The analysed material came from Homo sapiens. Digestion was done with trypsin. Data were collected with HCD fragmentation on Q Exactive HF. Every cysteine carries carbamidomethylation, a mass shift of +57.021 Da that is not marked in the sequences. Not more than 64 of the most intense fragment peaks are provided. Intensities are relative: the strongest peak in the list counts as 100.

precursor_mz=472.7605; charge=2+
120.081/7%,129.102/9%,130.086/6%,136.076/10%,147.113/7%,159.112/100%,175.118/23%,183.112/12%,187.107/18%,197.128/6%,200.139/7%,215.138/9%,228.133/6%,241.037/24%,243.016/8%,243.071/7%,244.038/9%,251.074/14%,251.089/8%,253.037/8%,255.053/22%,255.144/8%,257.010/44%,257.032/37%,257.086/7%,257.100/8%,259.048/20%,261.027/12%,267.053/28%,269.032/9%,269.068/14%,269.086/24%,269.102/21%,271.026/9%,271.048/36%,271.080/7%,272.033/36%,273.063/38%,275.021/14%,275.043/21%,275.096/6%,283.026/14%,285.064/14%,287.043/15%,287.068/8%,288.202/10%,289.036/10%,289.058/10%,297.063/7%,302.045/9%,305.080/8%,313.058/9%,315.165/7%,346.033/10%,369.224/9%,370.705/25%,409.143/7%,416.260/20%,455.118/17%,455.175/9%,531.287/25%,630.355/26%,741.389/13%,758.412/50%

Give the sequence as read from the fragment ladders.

Since the precursor at m/z 472.7605 has charge 2+, its neutral mass is 943.506 Da.

y series, read from the C-terminus, beginning at water plus a proton (19.018):
y1 175.118: +156.100 = R
y2 288.202: +113.084 = L/I
y3 416.260: +128.058 = Q
y4 531.287: +115.027 = D
y5 630.355: +99.068 = V
y6 758.412: +128.057 = Q
Remaining mass between the last y ion and MH+: 186.10 = maybe S + V; order not shown

b-ion ladder, read starting at the N-terminus, from a single proton (1.007):
b2 187.107: +186.100 = maybe S + V; order not shown
b3 315.165: +128.058 = Q

So far the sequence reads [186.100]QVDQLR, with masses in place of the unread parts. L = Leu or Ile.

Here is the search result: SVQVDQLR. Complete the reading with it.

The gap of 186.100 is SV, calculated 186.100.
Whole peptide: calculated 943.509 Da, measured 943.506.

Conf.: 99%
Fragment assignments: a2 at 159.112, y1 at 175.118, b2 at 187.107, y2 at 288.202, b3 at 315.165, y6-H2O 2+ at 370.705, y3 at 416.260, y4 at 531.287, y5 at 630.355, y6-NH3 at 741.389, y6 at 758.412